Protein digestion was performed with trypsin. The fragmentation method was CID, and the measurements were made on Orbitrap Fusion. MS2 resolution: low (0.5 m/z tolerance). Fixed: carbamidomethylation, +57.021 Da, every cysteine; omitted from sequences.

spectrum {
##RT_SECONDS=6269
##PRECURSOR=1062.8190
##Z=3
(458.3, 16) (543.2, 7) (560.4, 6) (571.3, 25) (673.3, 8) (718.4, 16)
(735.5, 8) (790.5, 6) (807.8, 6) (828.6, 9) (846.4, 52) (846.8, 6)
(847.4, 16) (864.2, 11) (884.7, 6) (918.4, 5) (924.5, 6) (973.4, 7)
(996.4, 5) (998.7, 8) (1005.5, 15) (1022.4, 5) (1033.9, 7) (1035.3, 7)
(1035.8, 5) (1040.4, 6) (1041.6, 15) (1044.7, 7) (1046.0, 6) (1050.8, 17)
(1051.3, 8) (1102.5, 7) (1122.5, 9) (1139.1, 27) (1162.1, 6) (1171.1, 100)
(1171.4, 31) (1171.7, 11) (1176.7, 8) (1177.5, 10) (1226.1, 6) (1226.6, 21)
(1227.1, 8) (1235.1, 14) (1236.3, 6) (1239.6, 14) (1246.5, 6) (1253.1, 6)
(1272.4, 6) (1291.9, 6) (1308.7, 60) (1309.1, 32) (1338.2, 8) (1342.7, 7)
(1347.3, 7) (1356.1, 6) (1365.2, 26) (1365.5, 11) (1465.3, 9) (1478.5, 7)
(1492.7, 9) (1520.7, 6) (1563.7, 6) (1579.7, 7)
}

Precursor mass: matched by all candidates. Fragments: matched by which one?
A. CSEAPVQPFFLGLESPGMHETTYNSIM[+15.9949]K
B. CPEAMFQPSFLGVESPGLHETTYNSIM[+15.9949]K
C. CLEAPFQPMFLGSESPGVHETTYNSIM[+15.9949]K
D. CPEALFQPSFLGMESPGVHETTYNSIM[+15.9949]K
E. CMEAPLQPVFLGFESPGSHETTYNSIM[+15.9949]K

Answer: D

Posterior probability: 99%
Marked peaks:
* 458.3 = b(4)
* 571.3 = b(5)
* 718.4 = b(6)
* 790.5 = y(14)^2
* 846.4 = b(7)
* 973.4 = y(8)
* 1005.5 = y(18)^2
* 1102.5 = y(9)
* 1122.5 = y(20)^2
* 1162.1 = y(21)-18^2
* 1171.1 = y(21)^2
* 1177.5 = b(10)
* 1226.1 = y(22)-18^2
* 1235.1 = y(22)^2
* 1239.6 = y(10)
* 1308.7 = y(23)^2
* 1338.2 = b(24)-18^2
* 1347.3 = b(24)^2
* 1356.1 = y(24)-18^2
* 1365.2 = y(24)^2
* 1465.3 = y(26)^2
* 1492.7 = y(13)
* 1520.7 = b(27)^2
* 1579.7 = y(14)